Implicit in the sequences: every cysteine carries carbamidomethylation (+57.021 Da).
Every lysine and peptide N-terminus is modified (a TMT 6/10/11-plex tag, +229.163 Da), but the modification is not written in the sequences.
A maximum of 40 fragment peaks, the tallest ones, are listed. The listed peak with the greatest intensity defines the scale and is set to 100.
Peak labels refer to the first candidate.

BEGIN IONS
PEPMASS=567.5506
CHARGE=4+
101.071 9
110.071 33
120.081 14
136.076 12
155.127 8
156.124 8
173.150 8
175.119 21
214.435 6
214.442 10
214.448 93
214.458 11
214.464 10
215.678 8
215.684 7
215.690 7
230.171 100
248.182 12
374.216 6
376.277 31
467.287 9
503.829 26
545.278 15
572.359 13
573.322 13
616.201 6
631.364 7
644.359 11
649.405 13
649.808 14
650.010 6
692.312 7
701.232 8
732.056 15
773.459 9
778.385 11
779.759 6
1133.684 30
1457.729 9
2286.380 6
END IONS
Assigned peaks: {"376.277": "y(1) +K", "503.829": "y(4) 2+ +CLK", "572.359": "y(5) 2+ +H", "545.278": "b(3) +EDA", "692.312": "b(4) +M[Oxidation]", "110.071": "immonium H", "230.171": "intact tag"}
Sequence: EDAM[Oxidation]AM[Oxidation]VDHCLKK, strong
Modified residues: oxidation on M4 and oxidation on M6 | Formula: C87[13C]12H166N21[15N]3O29S3 | Precursor mass error: +0.2 ppm | Cleavages seen: 5 of 12 | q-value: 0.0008 | From protein: Matrin-3 (MATR3, P43243) | Protein positions: 543-555 | Taxon: Homo sapiens | Order not shown by the fragments: E1-A3, A5-D8, C10-K12

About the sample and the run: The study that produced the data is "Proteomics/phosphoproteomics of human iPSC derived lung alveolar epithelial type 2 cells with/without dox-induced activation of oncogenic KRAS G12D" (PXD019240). The analysed material came from Homo sapiens. Recorded for this sample: strain: iPSC line with NKX2-1 GFP and SFTPC tdTomato reporters; material: iPSC-derived alveolar epithelial type 2 cells; genotype: doxycycline-inducible KRAS G12D in AAVS1; extract: whole proteome; tmt mix: doxycycline vs vehicle. The enzyme used for digestion was trypsin. Recorded on Q Exactive HF-X. Multiply charged fragments may be listed at their singly charged m/z, since the data were charge-deconvoluted.